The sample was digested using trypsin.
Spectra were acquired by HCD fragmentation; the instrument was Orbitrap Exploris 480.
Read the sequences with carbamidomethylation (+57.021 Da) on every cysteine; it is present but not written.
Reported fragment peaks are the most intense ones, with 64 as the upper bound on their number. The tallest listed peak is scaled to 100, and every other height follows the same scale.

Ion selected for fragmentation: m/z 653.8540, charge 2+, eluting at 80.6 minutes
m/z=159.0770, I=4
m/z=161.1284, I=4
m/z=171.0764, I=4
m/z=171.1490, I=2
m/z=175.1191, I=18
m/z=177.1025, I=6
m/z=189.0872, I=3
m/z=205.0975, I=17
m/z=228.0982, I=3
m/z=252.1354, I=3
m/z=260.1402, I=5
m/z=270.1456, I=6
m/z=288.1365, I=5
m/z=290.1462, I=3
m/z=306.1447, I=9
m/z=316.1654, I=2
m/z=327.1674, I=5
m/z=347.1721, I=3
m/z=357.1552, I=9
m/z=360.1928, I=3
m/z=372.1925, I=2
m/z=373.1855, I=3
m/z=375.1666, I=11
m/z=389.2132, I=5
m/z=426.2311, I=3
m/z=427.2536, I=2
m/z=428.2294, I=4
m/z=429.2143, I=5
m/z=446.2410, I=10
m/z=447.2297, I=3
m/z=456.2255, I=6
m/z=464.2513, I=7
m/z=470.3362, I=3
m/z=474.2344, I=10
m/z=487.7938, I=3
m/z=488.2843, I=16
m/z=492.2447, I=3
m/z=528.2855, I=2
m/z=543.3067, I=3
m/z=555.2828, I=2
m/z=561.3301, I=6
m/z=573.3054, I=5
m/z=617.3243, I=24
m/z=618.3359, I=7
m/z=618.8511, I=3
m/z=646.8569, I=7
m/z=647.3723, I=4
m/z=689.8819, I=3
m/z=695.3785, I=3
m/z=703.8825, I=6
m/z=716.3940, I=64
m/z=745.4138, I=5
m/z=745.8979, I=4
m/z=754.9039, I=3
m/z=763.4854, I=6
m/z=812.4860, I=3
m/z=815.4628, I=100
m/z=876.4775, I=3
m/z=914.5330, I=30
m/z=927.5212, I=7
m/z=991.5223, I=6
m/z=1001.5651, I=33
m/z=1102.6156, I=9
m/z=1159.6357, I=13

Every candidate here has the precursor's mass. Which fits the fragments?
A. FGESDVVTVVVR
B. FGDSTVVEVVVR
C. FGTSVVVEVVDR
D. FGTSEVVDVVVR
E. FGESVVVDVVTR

C, which is FGTSVVVEVVDR. Matching b and y ions: 4 for A, 4 for B, 14 for C, 7 for D and 4 for E.

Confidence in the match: confident, 99%
Fragment annotation:
815.4628,y_7
716.3940,y_6
1001.5651,y_9
914.5330,y_8
617.3243,y_5
175.1191,y_1
205.0975,b_2
488.2843,y_4
1159.6357,y_11
375.1666,b_4-H2O
474.2344,b_5-H2O
1102.6156,y_10
306.1447,b_3
464.2513,a_5
177.1025,a_2
389.2132,y_3
573.3054,b_6-H2O
288.1365,b_3-H2O
159.0770,GT internal
171.0764,TS-H2O internal
290.1462,y_2
189.0872,TS internal
492.2447,b_5
427.2536,VVVE internal
372.1925,y_3-NH3